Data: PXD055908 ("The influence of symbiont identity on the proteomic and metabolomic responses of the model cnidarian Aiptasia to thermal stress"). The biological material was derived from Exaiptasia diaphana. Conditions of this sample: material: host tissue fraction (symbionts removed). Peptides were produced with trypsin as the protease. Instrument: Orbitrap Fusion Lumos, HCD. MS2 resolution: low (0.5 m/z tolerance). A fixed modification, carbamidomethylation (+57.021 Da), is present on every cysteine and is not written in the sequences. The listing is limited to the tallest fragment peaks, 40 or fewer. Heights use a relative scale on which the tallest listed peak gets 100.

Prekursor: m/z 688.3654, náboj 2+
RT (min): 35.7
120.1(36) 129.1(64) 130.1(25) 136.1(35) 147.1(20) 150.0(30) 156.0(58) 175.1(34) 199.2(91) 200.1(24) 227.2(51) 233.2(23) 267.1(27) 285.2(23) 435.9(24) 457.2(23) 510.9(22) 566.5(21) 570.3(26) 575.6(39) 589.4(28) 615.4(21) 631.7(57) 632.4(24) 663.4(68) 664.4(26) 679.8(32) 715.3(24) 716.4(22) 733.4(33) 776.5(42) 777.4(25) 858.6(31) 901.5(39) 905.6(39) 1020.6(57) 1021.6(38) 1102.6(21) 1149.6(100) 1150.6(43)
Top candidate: ILEDEICSLRK
Match probability: 99%
Modified residues: only the fixed ones | Elemental formula: C58H102N16O20S | Calculated monoisotopic mass: 1374.7177 Da | Mass error: -1.1 ppm | Share of listed intensity explained: 56% | Bonds covered: 6 of 10 | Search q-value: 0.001
Identified fragments:
- 147.1: y1
- 663.4: y5
- 776.5: y6
- 905.6: y7
- 1020.6: y8
- 510.9: y8(2+)
- 1149.6: y9
- 575.6: y9(2+)
- 227.2: b2
- 615.4: b10(2+)
- 129.1: y1-H2O
- 285.2: y2-H2O
- 566.5: y9-H2O(2+)
- 199.2: a2
- 679.8: precursor-H2O(2+)
- 664.4: y5 iso1
- 777.4: y6 iso1
- 1021.6: y8 iso1
- 1150.6: y9 iso1